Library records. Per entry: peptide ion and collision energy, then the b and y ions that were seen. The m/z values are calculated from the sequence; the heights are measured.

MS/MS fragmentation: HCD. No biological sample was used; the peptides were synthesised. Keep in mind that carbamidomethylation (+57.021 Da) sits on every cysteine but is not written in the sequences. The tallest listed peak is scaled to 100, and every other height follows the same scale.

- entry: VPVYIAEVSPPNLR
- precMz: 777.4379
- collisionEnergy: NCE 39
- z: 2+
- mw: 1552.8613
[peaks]
* 175.119 = 15 <y1>
* 197.128 = 100 <b2>
* 288.203 = 4 <y2>
* 296.197 = 23 <b3>
* 402.246 = 2 <y3>
* 459.260 = 18 <b4>
* 499.299 = 5 <y4>
* 572.344 = 3 <b5>
* 596.352 = 35 <y5>
* 643.381 = 2 <b6>
* 683.383 = 28 <y6>
* 772.424 = 1 <b7>
* 782.452 = 25 <y7>
* 911.495 = 21 <y8>
* 982.532 = 53 <y9>
* 1095.616 = 25 <y10>
* 1258.679 = 24 <y11>
* 1357.747 = 10 <y12>
* 1454.800 = 2 <y13>

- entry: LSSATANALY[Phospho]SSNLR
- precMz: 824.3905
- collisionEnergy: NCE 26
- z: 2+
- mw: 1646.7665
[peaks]
* 175.119 = 12 <y1>
* 201.123 = 7 <b2>
* 288.155 = 6 <b3>
* 288.203 = 7 <y2>
* 359.193 = 9 <b4>
* 402.246 = 6 <y3>
* 460.240 = 11 <b5>
* 489.278 = 10 <y4>
* 502.234 = 1 <y8(2+)>
* 531.277 = 14 <b6>
* 559.255 = 4 <y9(2+)>
* 576.310 = 44 <y5>
* 594.774 = 2 <y10(2+)>
* 645.320 = 20 <b7>
* 680.816 = 7 <y12(2+)>
* 716.357 = 18 <b8>
* 724.332 = 14 <y13(2+)>
* 767.849 = 8 <y14(2+)>
* 819.340 = 95 <y6>
* 829.441 = 5 <b9>
* 932.424 = 99 <y7>
* 1003.461 = 81 <y8>
* 1072.471 = 4 <b10>
* 1117.504 = 100 <y9>
* 1188.541 = 64 <y10>
* 1289.589 = 44 <y11>
* 1360.626 = 8 <y12>
* 1447.658 = 4 <y13>

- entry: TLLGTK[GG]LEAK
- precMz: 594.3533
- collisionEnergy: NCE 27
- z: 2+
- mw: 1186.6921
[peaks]
* 147.113 = 4 <y1>
* 215.139 = 74 <b2>
* 218.150 = 12 <y2>
* 328.223 = 12 <b3>
* 347.193 = 4 <y3>
* 385.245 = 2 <b4>
* 402.235 = 3 <y6(2+)>
* 430.745 = 2 <y7(2+)>
* 460.277 = 6 <y4>
* 487.287 = 69 <y8(2+)>
* 543.830 = 9 <y9(2+)>
* 702.414 = 10 <y5>
* 728.430 = 1 <b6>
* 803.462 = 14 <y6>
* 841.514 = 3 <b7>
* 860.484 = 99 <y7>
* 970.557 = 5 <b8>
* 973.568 = 100 <y8>
* 1041.594 = 2 <b9>

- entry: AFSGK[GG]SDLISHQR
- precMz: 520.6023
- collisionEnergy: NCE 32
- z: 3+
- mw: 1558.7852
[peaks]
* 175.119 = 9 <y1>
* 219.113 = 23 <b2>
* 220.622 = 4 <y3(2+)>
* 264.138 = 10 <y4(2+)>
* 303.178 = 16 <y2>
* 306.145 = 3 <b3>
* 320.680 = 5 <y5(2+)>
* 377.222 = 5 <y6(2+)>
* 434.735 = 1 <y7(2+)>
* 440.236 = 23 <y3>
* 478.251 = 12 <y8(2+)>
* 527.268 = 100 <y4>
* 599.320 = 20 <y9(2+)>
* 605.304 = 3 <b5>
* 627.831 = 28 <y10(2+)>
* 640.353 = 34 <y5>
* 671.347 = 83 <y11(2+)>
* 744.881 = 6 <y12(2+)>
* 753.437 = 18 <y6>
* 807.363 = 3 <b7>
* 868.464 = 17 <y7>
* 920.447 = 6 <b8>
* 955.496 = 44 <y8>

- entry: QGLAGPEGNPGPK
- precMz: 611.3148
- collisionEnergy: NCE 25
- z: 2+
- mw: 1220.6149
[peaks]
* 186.087 = 13 <b2>
* 244.166 = 4 <y2>
* 299.171 = 50 <b3>
* 301.187 = 2 <y3>
* 370.208 = 24 <b4>
* 398.203 = 20 <y8(2+)>
* 398.240 = 10 <y4>
* 426.714 = 28 <y9(2+)>
* 427.230 = 10 <b5>
* 462.233 = 16 <y10(2+)>
* 512.283 = 3 <y5>
* 518.775 = 10 <y11(2+)>
* 547.285 = 2 <y12(2+)>
* 569.304 = 18 <y6>
* 698.347 = 5 <y7>
* 795.400 = 66 <y8>
* 824.390 = 2 <b9>
* 852.421 = 100 <y9>
* 923.458 = 67 <y10>
* 1036.542 = 8 <y11>
* 1093.564 = 5 <y12>

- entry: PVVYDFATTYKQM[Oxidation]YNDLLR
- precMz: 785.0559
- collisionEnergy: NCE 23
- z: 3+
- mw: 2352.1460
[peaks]
* 197.128 = 61 <b2>
* 296.197 = 33 <b3>
* 459.260 = 6 <b4>
* 574.287 = 11 <b5>
* 781.388 = 17 <y12(2+)>
* 816.906 = 11 <y13(2+)>
* 890.440 = 22 <y14(2+)>
* 947.954 = 28 <y15(2+)>
* 1029.485 = 61 <y16(2+)>
* 1079.020 = 100 <y17(2+)>
* 1128.554 = 11 <y18(2+)>